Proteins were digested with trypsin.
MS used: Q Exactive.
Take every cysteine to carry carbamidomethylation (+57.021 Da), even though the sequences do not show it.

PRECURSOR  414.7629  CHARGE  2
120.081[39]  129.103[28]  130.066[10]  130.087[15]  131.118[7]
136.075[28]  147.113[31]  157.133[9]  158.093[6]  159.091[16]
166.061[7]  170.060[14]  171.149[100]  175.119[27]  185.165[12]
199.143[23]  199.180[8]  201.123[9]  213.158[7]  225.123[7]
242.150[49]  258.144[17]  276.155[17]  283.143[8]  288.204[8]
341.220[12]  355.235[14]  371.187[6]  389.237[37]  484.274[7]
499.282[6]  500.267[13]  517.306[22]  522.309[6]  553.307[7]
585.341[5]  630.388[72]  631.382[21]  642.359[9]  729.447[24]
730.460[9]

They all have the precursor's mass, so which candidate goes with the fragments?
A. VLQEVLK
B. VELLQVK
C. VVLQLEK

Chosen: C (VVLQLEK). The counts of b and y ions that match are 4 for A, 2 for B and 7 for C.

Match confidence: 99%
Annotation: 171.149 is a2 | 630.388 is y5 | 242.150 is int(LQ) | 389.237 is y3 | 147.113 is y1 | 129.103 is y1-H2O | 729.447 is y6 | 199.143 is b2 | 517.306 is y4 | 276.155 is y2 | 258.144 is y2-H2O | 130.087 is y1-NH3 | 355.235 is int(LQL) | 500.267 is y4-NH3 | 341.220 is int(VLQ) | 185.165 is int(VL-CO) | 213.158 is int(VL) | 484.274 is int(LQLE) | 499.282 is y4-H2O